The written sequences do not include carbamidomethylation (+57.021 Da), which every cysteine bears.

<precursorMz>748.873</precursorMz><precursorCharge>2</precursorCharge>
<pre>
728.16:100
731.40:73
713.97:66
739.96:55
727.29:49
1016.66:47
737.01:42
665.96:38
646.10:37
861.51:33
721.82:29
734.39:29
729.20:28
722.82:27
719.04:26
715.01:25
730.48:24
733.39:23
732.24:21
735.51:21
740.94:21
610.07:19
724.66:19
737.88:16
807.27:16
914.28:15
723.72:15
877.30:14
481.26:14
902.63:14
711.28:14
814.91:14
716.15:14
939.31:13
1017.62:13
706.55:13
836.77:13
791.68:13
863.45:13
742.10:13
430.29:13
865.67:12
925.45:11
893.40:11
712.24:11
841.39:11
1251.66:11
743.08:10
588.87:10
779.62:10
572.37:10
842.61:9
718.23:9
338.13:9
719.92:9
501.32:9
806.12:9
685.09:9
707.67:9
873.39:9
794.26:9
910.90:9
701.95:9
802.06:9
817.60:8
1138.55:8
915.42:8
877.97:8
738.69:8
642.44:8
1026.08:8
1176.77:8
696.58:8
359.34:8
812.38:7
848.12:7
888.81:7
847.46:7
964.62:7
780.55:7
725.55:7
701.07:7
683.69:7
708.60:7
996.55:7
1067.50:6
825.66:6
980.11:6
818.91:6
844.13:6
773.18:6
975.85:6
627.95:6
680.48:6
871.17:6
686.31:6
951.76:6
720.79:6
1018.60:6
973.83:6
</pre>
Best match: [+43.0058]-YNCPSFLAAALAR (prob. 35%)
Measured neutral mass: 1495.731 Da
Ions assigned:
739.96  p-18^2
1016.66  y10
646.10  y12^2
481.26  b3
1017.62  y10 iso1
430.29  y4
925.45  b7
1251.66  b11
588.87  y11^2
572.37  y6
501.32  y5
794.26  b6-18
1138.55  b10
1176.77  y11
359.34  y3
812.38  b6
996.55  b8
1067.50  b9

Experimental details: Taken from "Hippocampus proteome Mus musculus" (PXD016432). The analysed material came from Mus musculus. Proteins were digested with trypsin. MS/MS on Orbitrap Fusion ETD, fragmentation by CID. Fragment masses are of low resolution, good to about 0.5 m/z.